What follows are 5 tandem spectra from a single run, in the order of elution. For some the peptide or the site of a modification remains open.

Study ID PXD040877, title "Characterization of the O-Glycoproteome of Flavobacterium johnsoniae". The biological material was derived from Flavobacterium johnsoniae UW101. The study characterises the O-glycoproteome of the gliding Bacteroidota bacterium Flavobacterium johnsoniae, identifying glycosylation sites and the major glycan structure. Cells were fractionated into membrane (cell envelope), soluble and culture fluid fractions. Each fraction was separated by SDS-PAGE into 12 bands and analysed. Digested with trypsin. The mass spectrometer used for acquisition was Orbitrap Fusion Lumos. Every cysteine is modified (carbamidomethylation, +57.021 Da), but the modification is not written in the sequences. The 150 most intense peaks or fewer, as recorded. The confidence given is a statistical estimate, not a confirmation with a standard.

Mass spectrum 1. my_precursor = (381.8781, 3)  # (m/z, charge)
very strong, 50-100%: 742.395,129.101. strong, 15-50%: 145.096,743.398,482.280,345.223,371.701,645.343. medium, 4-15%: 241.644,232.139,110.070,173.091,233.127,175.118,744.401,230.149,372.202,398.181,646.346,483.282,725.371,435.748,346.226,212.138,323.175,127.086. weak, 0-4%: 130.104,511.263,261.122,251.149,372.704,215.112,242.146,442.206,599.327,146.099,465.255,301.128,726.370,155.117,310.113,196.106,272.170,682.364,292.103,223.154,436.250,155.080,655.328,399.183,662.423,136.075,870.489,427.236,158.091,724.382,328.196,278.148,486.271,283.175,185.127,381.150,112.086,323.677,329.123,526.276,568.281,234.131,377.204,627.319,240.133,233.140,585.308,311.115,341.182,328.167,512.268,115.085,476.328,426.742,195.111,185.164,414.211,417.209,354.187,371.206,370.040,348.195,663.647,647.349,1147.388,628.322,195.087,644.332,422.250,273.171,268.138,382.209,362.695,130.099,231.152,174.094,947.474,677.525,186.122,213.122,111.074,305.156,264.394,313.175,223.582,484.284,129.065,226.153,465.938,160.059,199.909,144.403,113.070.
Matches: unknown

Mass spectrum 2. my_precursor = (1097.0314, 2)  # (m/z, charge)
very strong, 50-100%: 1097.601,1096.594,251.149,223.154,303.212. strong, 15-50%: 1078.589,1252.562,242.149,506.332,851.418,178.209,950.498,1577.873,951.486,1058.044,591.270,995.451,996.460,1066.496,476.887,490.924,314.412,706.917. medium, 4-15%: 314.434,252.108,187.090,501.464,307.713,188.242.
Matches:
- LQLNEETIWAGSPNGNAHNK 90%
Annotated peaks:
851.42  y8+
995.45  y10+ +GS
1066.50  y11+ +A
1252.56  y12+ +W
242.15  b2+ +LQ
996.46  y10+ isotope

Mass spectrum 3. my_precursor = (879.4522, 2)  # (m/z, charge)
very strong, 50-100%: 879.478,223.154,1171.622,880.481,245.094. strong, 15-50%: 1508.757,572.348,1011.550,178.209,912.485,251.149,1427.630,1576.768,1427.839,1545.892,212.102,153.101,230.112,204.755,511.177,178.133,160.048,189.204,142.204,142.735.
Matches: not identified

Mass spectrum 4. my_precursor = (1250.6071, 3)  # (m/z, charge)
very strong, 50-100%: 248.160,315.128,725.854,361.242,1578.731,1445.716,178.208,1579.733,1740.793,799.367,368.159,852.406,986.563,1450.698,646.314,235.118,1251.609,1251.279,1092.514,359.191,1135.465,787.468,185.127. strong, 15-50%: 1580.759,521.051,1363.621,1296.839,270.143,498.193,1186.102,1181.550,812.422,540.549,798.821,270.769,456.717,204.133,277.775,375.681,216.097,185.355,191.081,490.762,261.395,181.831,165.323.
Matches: unassigned

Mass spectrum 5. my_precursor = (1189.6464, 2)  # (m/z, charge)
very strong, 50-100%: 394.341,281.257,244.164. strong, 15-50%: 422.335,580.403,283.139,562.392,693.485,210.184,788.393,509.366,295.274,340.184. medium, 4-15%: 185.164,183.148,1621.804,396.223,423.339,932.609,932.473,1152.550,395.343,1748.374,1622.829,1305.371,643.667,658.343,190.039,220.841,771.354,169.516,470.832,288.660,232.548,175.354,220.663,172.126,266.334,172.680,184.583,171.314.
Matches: unassigned